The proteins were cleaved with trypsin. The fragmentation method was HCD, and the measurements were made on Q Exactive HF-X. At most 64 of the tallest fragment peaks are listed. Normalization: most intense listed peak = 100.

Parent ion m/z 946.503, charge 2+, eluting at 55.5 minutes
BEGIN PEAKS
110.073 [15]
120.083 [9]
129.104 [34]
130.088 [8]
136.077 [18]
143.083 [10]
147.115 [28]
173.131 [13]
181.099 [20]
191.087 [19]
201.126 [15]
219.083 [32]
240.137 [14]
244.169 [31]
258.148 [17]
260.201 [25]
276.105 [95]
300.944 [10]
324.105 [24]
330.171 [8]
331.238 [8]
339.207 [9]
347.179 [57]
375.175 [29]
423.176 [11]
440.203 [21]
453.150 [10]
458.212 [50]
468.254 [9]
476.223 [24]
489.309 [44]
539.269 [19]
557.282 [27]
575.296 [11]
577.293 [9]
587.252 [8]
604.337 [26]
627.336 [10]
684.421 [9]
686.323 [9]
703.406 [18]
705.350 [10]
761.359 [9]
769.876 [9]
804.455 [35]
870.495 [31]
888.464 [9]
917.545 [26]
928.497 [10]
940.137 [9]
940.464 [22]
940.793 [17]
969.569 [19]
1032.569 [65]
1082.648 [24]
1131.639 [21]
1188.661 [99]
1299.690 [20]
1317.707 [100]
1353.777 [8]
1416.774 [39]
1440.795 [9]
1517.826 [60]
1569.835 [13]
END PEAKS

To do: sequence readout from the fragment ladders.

A precursor at m/z 946.503 with charge 2+ means a neutral mass of 1890.991 Da.

From the C-terminus, the y series, with water plus one proton (19.018) as its origin:
y1 147.115: +128.097 = K
y2 260.201: +113.086 = L/I
y3 331.238: +71.037 = A
y5 489.309: +158.071 = maybe A + S, or G + T; order not shown
y6 604.337: +115.028 = D
y7 703.406: +99.069 = V
y8 804.455: +101.049 = T
y9 917.545: +113.090 = L/I
y10 1032.569: +115.024 = D
y11 1131.639: +99.070 = V
y12 1188.661: +57.022 = G
y13 1317.707: +129.046 = E
y14 1416.774: +99.067 = V
y15 1517.826: +101.052 = T
Spacing between the final y ion and MH+: 374.17 = an unread stretch

b ions, from the N-terminus, starting at a proton (1.007):
b2 219.083: +218.076 = maybe A + M(+15.99), or M + S; order not shown
b3 276.105: +57.022 = G
b4 375.175: +99.070 = V
b5 476.223: +101.048 = T
b6 575.296: +99.073 = V
b(n) 761.359: +186.063 = maybe W, or A + D, or E + G; order not shown

So far the sequence reads [218.076 Da]GVTVEGVDLTVD[158.071 Da]ALK, with masses in place of the unread parts. Mass does not tell L from I, so L stands for either.

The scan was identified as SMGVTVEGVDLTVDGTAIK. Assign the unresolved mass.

218.076: SM, 218.073 by calculation
158.071: GT, 158.069 by calculation
Whole peptide: calculated 1890.961 Da, measured 1890.991.

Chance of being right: 0.99
Labelled peaks:
1317.707	y13
1188.661	y12
276.105	b3
1032.569	y10
1517.826	y15
347.179	a4
458.212	b5-H2O
489.309	y5
1416.774	y14
804.455	y8
129.104	y1-H2O
219.083	b2
375.175	b4
147.115	y1
557.282	b6-H2O
917.545	y9
604.337	y6
260.201	y2
476.223	b5
1131.639	y11
1299.690	y13-H2O
191.087	a2
703.406	y7
258.148	internal GVT
201.126	internal VT
240.137	internal GVT-H2O
173.131	internal VT-CO
575.296	b6
761.359	b8
686.323	b7-H2O
331.238	y3
330.171	internal TVE
130.088	y1-NH3